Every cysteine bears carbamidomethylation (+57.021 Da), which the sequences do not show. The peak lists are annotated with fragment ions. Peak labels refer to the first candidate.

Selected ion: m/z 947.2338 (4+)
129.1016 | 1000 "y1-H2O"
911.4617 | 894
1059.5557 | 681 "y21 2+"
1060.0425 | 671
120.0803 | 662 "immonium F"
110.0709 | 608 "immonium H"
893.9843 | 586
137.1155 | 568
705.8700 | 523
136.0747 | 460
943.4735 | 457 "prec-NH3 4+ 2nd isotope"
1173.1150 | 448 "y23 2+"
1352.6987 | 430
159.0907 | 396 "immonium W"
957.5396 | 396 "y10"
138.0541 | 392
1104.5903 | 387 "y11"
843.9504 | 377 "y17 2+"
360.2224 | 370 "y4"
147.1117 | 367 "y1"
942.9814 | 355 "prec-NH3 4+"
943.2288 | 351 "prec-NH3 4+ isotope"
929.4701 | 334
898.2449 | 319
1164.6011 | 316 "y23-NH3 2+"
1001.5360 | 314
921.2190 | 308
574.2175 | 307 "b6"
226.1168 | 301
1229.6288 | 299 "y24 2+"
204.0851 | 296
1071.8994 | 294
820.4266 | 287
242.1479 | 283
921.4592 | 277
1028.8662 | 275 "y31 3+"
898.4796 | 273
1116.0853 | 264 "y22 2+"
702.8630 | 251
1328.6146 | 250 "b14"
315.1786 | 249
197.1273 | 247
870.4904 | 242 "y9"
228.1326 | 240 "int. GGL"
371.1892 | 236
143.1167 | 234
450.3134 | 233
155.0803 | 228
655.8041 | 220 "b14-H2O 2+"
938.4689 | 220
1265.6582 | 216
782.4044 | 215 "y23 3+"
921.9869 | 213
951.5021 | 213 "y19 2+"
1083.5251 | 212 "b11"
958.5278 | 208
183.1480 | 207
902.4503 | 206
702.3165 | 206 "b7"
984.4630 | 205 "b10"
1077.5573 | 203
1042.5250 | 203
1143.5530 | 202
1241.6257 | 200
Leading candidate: GSGGEWKGPQVSSALNLDTSKFAGGLHFSGPKVEGGVK - probable, 90%
Modifications: none; Error: -3.0 ppm; Explained intensity: 47%; Cleavages seen: 15 of 37; Protein match: Neuroblast differentiation-associated protein AHNAK (AHNAK, Q09666); Residues: 5592-5629; Precursor neutral mass: 3784.906 Da; Residues the ladder does not order: G1-W6, G8-Q10, S12-A14, D18-T19, S20-K21, F22-H27, G30-E34, G35-V37

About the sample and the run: Sample source (organism): Homo sapiens. Conditions of this sample: material: primary proximal tubular epithelial cells; method: SILAC spike-in (heavy reference), Q Exactive. These are HCD spectra.